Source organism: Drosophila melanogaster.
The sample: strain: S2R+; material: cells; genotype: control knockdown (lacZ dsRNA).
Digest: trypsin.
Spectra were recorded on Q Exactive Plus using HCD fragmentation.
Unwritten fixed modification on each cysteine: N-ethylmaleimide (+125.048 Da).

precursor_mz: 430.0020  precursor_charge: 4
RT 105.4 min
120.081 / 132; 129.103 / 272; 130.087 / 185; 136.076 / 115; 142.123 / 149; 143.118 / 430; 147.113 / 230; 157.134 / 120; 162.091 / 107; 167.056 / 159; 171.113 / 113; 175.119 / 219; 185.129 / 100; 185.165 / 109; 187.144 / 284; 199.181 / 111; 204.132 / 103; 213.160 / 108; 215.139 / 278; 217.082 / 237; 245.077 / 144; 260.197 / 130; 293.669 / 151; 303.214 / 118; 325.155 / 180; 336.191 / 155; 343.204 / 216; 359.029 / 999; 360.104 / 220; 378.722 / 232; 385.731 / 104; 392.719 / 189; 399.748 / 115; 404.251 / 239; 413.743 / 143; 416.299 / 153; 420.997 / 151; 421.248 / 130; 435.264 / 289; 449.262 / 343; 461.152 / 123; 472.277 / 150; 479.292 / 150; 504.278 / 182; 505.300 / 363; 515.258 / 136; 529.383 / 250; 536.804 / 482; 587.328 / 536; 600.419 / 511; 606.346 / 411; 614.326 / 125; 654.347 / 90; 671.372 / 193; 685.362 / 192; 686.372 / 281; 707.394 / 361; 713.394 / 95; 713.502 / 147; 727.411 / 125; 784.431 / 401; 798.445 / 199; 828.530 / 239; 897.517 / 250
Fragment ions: 147.113: y1 +K; 404.251: y4 +GTV; 505.300: y5 +T; 606.346: y6 +T; 707.394: y7 +T; 515.258: b4; 614.326: b5 +V; 713.394: b6 +V; 413.743: b7(2+) +L; 897.517: b8 +A; 449.262: b8(2+); 129.103: y1-18; 130.087: y1-17; 727.411: b14-18(2+)
Best match: RKDDVVLAITTTGTVK - 99%
PTMs: none | Chemical formula: C74H133N21O25 | Explained intensity: 23% | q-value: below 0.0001 | Protein match: Rabconnectin-3B, isoform A (Rbcn-3B, Q9W543) | Residues: 171-186 | Organism: Drosophila melanogaster
Likely also present: LTDEDIALIKR/3 at m/z 429.58, with 175.119: y1; 215.139: b2; 303.214: y2; 416.299: y3; 529.383: y4; 600.419: y5; 713.502: y6; 828.530: y7